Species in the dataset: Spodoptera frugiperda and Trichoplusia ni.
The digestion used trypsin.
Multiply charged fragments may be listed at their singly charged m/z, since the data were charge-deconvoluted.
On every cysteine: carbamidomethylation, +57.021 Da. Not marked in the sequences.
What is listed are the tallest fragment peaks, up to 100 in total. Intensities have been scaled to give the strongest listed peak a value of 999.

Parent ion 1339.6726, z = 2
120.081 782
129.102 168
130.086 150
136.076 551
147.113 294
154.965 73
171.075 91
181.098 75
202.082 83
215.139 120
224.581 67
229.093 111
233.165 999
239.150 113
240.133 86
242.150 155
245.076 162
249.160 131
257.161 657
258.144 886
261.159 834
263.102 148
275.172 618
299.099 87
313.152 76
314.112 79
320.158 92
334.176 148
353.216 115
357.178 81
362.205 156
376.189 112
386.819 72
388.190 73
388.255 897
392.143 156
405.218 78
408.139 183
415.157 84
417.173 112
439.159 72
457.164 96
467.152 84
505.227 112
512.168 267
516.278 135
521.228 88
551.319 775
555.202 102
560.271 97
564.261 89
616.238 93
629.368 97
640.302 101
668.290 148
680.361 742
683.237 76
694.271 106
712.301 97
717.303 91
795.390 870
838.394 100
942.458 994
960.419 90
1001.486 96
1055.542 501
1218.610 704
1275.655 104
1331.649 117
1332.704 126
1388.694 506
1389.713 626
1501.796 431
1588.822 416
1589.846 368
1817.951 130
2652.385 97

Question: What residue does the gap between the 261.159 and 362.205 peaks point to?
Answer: The spacing of 101.046 matches threonine (T), whose residue mass is 101.048.

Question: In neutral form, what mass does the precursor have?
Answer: Neutral mass: 2677.331 Da; formula: (m/z − 1.00728) × 2.

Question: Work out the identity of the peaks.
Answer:
y(1) +K	147.113
y(2) +Q	275.172
y(3) +L	388.255
y(4) +Y	551.319
y(5) +E	680.361
y(6) +D	795.390
y(7) +F	942.458
y(8) +L	1055.542
y(9) +Y	1218.610
y(11) +GL	1388.694
y(12) +L	1501.796
y(13) +S	1588.822
b(2) +FI	261.159
b(3) +T	362.205
y(1)-H2O	129.102
y(1)-NH3	130.086
y(2)-H2O	257.161
y(2)-NH3	258.144
b(9)-NH3	960.419
a(2)	233.165
int(SN)	202.082
int(IT)	215.139
int(NN)	229.093
int(LQ)	242.150
int(DE)	245.076
int(FD)	263.102
int(GLY)	334.176
int(QDL)	357.178
int(LFD)	376.189
int(FDE)	392.143
int(DEY)	408.139
int(NGQD)	415.157
int(TSNN)	417.173
int(LFDE)	505.227
int(DEYL)	521.228
F immonium	120.081
Y immonium	136.076

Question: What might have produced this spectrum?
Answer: FITSNNGQDLSLGLYLFDEYLQK, probability 99%

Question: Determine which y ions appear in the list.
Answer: y1, y2, y3, y4, y5, y6, y7, y8, y9, y11, y12 and y13.

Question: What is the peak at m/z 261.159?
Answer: The peak at m/z 261.159 is assigned to b(2), which represents the first 2 residues (FI), charge 1+.